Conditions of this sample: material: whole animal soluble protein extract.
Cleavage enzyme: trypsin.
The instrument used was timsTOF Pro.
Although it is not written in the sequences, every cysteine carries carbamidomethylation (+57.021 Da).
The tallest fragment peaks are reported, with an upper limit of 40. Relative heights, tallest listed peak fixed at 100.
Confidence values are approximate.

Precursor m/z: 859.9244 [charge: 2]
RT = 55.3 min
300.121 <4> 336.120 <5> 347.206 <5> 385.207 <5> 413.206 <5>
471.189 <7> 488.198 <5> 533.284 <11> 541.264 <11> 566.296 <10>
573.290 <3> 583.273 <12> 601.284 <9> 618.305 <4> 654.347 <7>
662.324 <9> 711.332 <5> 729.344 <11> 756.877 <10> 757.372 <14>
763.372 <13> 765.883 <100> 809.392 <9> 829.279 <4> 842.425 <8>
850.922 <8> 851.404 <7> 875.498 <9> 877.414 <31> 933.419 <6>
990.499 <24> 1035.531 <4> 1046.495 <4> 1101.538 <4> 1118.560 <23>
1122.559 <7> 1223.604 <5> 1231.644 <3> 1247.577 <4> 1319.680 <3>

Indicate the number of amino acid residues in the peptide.
15 residues.

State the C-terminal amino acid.
R = arginine.

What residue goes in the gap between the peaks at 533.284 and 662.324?
Peak-to-peak difference 129.040; matches glutamate (E), residue mass 129.043.

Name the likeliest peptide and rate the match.
TSPDSLQLNTEWTAR
Certainty: confident, 99%
Lower-ranked matches: none in contention

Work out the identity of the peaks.
765.883 -> y13++ | 877.414 -> y7+ | 990.499 -> y8+ | 1118.560 -> y9+ | 757.372 -> y13-NH3++ | 763.372 -> y6+ | 583.273 -> b6-H2O+ | 533.284 -> y4+ | 541.264 -> internal-PDSLQ | 729.344 -> b7+ | 756.877 -> y13-H2O++ | 601.284 -> b6+ | 662.324 -> y5+ | 809.392 -> y14++ | 842.425 -> b8+ | 850.922 -> p-H2O++ | 851.404 -> p-NH3++ | 654.347 -> internal-PDSLQL | 413.206 -> internal-PDSL | 347.206 -> y3+ | 711.332 -> b7-H2O+ | 488.198 -> b5+ | 1101.538 -> y9-NH3+ | 300.121 -> internal-SPD | 1231.644 -> y10+ | 573.290 -> a6+

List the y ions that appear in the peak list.
y3, y4, y5, y6, y7, y8, y9, y10, y13 and y14.

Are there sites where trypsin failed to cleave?
None were missed.

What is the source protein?
Clathrin adaptor alpha/beta/gamma-adaptin appendage Ig-like subdomain domain-containing protein (IZO911_LOCUS11017, A0A813Y3S4, Adineta steineri), residues 177 to 191; the same sequence is also encoded elsewhere (other genes: 13).

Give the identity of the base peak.
m/z 765.883 is y13++: the last 13 residues (PDSLQLNTEWTAR), charge 2+.